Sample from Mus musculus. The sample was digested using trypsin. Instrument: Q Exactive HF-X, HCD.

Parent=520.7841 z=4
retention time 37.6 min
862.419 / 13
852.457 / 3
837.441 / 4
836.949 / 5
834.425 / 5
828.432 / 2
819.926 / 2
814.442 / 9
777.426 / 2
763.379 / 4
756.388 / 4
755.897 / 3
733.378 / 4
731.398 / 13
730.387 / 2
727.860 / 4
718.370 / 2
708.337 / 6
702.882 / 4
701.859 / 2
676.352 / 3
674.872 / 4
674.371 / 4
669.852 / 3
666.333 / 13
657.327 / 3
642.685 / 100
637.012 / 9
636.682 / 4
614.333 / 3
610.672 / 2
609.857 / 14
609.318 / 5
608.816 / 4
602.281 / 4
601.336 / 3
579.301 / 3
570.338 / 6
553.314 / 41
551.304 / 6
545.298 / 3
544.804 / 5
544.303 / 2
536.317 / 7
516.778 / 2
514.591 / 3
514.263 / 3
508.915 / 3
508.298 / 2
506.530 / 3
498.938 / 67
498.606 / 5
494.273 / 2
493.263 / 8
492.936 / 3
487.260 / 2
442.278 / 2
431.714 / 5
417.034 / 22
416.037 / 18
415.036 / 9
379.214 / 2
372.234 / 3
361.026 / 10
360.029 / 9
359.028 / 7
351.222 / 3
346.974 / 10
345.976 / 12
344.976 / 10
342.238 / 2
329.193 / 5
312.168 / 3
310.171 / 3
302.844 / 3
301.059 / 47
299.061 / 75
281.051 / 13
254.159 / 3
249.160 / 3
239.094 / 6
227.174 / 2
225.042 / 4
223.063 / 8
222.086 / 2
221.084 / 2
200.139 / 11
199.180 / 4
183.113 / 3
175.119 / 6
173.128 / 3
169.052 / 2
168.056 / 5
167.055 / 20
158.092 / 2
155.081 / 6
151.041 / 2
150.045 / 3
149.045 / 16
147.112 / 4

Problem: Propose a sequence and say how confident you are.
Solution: GPPRGGPGGELPRGPQAGLGPR [99%]

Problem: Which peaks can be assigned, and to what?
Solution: 175.119 -> y_1+, 329.193 -> y_3+, 442.278 -> y_4+, 570.338 -> y_6+, 852.457 -> y_9+, 553.314 -> y_11++, 609.857 -> y_12++, 674.371 -> y_13++, 702.882 -> y_14++, 731.398 -> y_15++, 836.949 -> y_18++, 642.685 -> y_20+++, 506.530 -> y_21++++, 155.081 -> b_2+, 310.171 -> b_7++, 676.352 -> b_8+, 733.378 -> b_9+, 862.419 -> b_10+, 431.714 -> b_10++, 755.897 -> b_16++, 819.926 -> b_18++, 158.092 -> y_1-NH3+, 254.159 -> y_2-H2O+, 312.168 -> y_3-NH3+, 544.804 -> y_11-NH3++, 601.336 -> y_12-NH3++, 828.432 -> y_18-NH3++, 834.425 -> a_10+, 674.872 -> y_13++ iso1